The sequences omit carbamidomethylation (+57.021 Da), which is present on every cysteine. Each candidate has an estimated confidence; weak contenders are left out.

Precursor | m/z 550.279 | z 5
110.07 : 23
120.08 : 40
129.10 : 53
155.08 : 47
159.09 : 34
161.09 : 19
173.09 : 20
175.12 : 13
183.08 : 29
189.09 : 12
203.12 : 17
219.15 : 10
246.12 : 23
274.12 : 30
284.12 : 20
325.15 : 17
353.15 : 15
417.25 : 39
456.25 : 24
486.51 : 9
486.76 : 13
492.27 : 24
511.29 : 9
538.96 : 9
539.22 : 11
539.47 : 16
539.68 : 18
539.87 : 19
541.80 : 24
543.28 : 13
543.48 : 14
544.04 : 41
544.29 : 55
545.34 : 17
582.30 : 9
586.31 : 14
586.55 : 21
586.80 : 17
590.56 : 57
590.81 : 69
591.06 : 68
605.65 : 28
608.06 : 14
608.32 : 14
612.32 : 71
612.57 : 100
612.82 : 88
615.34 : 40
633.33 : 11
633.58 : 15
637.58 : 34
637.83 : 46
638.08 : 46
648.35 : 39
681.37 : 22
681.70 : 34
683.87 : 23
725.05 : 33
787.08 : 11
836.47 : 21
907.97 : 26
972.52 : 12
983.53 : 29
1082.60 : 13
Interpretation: EATSWMVKAETFHFVFGSFKLER (99%)
Modified residues: none | Molecular formula: C129H187N31O34S | Calculated mass: 2746.3577 Da | Explained intensity: 35% | Neutral mass: 2746.359 Da | Order not fixed by the main ion series: E1-S4, A9-E10, T11-F12, G17-F19, L21-E22
Labelled peaks:
110.07 : 23 "imm. H"
120.08 : 40 "imm. F"
129.10 : 53 "n/a"
155.08 : 47 "n/a"
159.09 : 34 "imm. W"
161.09 : 19 "n/a"
173.09 : 20 "a2"
175.12 : 13 "y1"
183.08 : 29 "b2-H2O"
189.09 : 12 "n/a"
203.12 : 17 "n/a"
219.15 : 10 "n/a"
246.12 : 23 "n/a"
274.12 : 30 "n/a"
284.12 : 20 "b3-H2O"
325.15 : 17 "n/a"
353.15 : 15 "n/a"
417.25 : 39 "y3"
456.25 : 24 "y11+++"
486.51 : 9 "n/a"
486.76 : 13 "n/a"
492.27 : 24 "y8++"
511.29 : 9 "n/a"
538.96 : 9 "y13+++"
539.22 : 11 "n/a"
539.47 : 16 "n/a"
539.68 : 18 "n/a"
539.87 : 19 "n/a"
541.80 : 24 "y9++"
543.28 : 13 "n/a"
543.48 : 14 "n/a"
544.04 : 41 "n/a"
544.29 : 55 "n/a"
545.34 : 17 "y4"
582.30 : 9 "n/a"
586.31 : 14 "n/a"
586.55 : 21 "n/a"
586.80 : 17 "n/a"
590.56 : 57 "n/a"
590.81 : 69 "n/a"
591.06 : 68 "n/a"
605.65 : 28 "y15+++"
608.06 : 14 "n/a"
608.32 : 14 "n/a"
612.32 : 71 "n/a"
612.57 : 100 "n/a"
612.82 : 88 "n/a"
615.34 : 40 "y10++"
633.33 : 11 "n/a"
633.58 : 15 "n/a"
637.58 : 34 "n/a"
637.83 : 46 "n/a"
638.08 : 46 "n/a"
648.35 : 39 "y16+++"
681.37 : 22 "y17+++"
681.70 : 34 "y17+++ 13C"
683.87 : 23 "y11++"
725.05 : 33 "y18+++"
787.08 : 11 "y19+++"
836.47 : 21 "y7"
907.97 : 26 "y15++"
972.52 : 12 "n/a"
983.53 : 29 "y8"
1082.60 : 13 "y9"

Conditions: The sample material stems from Homo sapiens. The protein sample was treated with trypsin for digestion. Ions fragmented via HCD.